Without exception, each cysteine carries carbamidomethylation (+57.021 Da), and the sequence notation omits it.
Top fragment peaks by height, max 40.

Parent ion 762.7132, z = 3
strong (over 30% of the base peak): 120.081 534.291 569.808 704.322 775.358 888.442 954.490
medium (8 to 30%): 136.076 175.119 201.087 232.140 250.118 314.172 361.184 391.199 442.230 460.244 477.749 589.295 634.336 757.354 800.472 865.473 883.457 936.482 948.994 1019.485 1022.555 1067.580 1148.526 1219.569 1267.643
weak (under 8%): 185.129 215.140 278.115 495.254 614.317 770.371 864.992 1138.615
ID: APSPAATSSLAIAEMIADEVEGR
ID confidence: confident, 98%
Modifications: none | Calculated monoisotopic mass: 2285.1209 Da | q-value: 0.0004 | Order not shown by the fragments: A1-A6, T7-S9, E19-V20
Annotation:
y1 175.119
internal LA 185.129
internal AE 201.087
y2 232.140
internal IAE 314.172
y3 361.184
b6 495.254
y5 589.295
y6 704.322
y7-18 757.354
b9 770.371
y7 775.358
b10 883.457
y8 888.442
b11-18 936.482
b11 954.490
y9 1019.485
b12 1067.580
b13 1138.615
y10 1148.526
y11 1219.569
b14 1267.643

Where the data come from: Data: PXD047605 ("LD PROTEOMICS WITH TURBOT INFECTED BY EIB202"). Sample from Scophthalmus maximus. The sample: material: liver lipid droplets; time: 48 hours post-injection; treatment: PBS injection (control). Cleaved with trypsin. Recorded with HCD fragmentation (instrument: Q Exactive HF).